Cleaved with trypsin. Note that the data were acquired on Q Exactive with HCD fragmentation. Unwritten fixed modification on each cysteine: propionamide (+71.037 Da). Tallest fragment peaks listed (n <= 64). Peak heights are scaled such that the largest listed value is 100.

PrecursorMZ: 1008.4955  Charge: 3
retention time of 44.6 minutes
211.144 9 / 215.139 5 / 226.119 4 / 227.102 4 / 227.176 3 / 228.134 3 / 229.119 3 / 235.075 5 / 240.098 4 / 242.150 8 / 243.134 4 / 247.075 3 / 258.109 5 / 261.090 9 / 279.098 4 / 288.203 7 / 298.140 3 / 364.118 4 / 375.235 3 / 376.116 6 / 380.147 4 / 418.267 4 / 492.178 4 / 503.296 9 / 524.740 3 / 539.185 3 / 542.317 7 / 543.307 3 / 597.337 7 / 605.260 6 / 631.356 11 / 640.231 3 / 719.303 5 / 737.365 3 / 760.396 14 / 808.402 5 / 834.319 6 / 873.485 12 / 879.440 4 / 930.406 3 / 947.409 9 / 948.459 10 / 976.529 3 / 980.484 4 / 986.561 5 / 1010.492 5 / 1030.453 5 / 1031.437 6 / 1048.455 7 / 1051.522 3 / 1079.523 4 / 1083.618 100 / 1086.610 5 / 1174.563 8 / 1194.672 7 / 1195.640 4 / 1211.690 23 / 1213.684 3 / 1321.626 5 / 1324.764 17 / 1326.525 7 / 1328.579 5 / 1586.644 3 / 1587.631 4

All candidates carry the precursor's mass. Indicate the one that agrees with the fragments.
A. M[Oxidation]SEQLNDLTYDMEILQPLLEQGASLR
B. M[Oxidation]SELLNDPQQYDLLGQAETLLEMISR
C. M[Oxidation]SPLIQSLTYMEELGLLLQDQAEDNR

M[Oxidation]SEQLNDLTYDMEILQPLLEQGASLR, option A. For the b and y ions, the match counts are 20 for A, 3 for B and 1 for C.

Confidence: 0.99
Explained peaks:
288.203 y2
375.235 y3
503.296 y5
631.356 y6
760.396 y7
873.485 y8
986.561 y9
1083.618 y10
542.317 y10++
1211.690 y11
1324.764 y12
235.075 b2
364.118 b3
492.178 b4
605.260 b5
719.303 b6
834.319 b7
947.409 b8
1048.455 b9
1586.644 b13
597.337 y11-H2O++
1030.453 b9-H2O
1031.437 b9-NH3
211.144 internal PL
215.139 internal LT
226.119 internal QP
227.176 internal IL
228.134 internal LN
229.119 internal DL
240.098 internal EQ-H2O
242.150 internal QL
243.134 internal EI
247.075 internal DM
258.109 internal EQ
261.090 internal ME
279.098 internal YD
376.116 internal DME
380.147 internal TYD
539.185 internal YDME